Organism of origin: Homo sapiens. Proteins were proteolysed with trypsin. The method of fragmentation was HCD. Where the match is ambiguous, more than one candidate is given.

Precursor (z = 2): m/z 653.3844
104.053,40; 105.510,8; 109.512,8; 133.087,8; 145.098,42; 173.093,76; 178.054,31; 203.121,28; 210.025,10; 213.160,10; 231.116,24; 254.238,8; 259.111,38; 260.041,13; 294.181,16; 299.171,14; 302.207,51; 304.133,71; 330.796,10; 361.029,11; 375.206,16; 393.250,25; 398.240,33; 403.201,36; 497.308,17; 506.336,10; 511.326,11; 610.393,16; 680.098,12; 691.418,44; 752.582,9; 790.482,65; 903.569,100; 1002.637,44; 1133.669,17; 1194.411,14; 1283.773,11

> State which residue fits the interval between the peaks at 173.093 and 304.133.
Gap of 131.040 observed, consistent with residue mass 131.040 for methionine (M).

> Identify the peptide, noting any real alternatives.
TAMVLVNAIVFK
Match probability: 0.99

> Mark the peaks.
{"immonium M": 104.05, "a2": 145.10, "b2": 173.09, "int MV-CO": 203.12, "int VL": 213.16, "int MV": 231.12, "y2": 294.18, "int NAI": 299.17, "b3": 304.13, "a4": 375.21, "y3": 393.25, "int LVNA": 398.24, "b4": 403.20, "y4": 506.34, "y6": 691.42, "y7": 790.48, "y8": 903.57, "y9": 1002.64, "y10": 1133.67}

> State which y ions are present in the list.
y2, y3, y4, y6, y7, y8, y9 and y10.